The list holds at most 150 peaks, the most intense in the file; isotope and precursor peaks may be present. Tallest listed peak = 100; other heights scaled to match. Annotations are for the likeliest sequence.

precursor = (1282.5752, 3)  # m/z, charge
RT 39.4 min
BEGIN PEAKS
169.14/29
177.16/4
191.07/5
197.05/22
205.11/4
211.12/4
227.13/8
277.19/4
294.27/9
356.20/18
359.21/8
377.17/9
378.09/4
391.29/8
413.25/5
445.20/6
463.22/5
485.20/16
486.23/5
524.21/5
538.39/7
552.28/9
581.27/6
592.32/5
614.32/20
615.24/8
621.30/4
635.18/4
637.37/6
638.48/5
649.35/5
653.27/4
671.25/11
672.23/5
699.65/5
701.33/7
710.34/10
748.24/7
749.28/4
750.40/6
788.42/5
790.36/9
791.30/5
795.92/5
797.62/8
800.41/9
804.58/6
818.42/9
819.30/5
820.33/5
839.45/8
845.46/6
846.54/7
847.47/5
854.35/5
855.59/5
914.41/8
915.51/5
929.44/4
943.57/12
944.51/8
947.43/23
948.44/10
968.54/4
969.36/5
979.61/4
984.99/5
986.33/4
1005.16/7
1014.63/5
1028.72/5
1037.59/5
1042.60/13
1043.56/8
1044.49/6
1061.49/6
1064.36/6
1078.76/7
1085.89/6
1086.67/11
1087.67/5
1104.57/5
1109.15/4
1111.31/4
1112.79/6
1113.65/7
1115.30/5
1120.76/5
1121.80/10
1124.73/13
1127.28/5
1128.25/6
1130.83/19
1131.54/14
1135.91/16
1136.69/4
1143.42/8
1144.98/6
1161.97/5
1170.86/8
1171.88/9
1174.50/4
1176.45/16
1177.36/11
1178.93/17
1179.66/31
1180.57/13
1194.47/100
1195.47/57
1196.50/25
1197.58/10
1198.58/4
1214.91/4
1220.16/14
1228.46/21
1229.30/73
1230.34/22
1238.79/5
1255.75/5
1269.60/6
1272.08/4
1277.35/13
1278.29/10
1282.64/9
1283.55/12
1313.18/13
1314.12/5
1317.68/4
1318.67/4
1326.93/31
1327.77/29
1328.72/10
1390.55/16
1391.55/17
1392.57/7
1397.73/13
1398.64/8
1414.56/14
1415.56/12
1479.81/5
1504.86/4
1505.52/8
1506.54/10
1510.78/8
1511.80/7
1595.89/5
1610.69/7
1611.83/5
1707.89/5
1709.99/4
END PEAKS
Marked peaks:
* 169.14 = a2
* 191.07 = y2
* 197.05 = b2
* 294.27 = b3
* 377.17 = y4
* 391.29 = b4
* 524.21 = y5
* 581.27 = y6
* 637.37 = b6
* 710.34 = y7
* 797.62 = b14²⁺
* 800.41 = b7
* 839.45 = y8
* 914.41 = b8
* 915.51 = b8+i
* 984.99 = b17²⁺
* 1042.60 = b9
* 1043.56 = b9+i
* 1135.91 = b19²⁺
* 1170.86 = b20²⁺
* 1176.45 = y11-H2O
* 1177.36 = y11-H2O+i
* 1194.47 = y11
* 1195.47 = y11+i
* 1228.46 = b21²⁺
* 1277.35 = b22²⁺
* 1326.93 = b23²⁺
* 1390.55 = y13
* 1391.55 = y13+i
* 1505.52 = y14
Candidate: VPPPVFYNKPPEIDITC(cm)WDADPVPEEEEGFEGGD
Probability: 99%
Other candidates: -
PTMs: carboxymethylation on C17
Elemental formula: C174H245N37O60S
Bond coverage: 20 of 33
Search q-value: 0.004
Residues the ladder does not order: V1-P2, V5-F6, P10-D14, I15-C17, W18-D19, P24-E26, E31-G32, G33-D34

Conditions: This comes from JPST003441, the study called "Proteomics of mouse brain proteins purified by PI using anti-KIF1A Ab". Organism(s): Mus musculus. Sample details: material: brain; treatment: pull-down with anti-KIF1A antibody. The peptides result from digestion with trypsin. Acquired on Orbitrap Fusion Lumos with HCD. Fragment masses are of low resolution, good to about 0.5 m/z.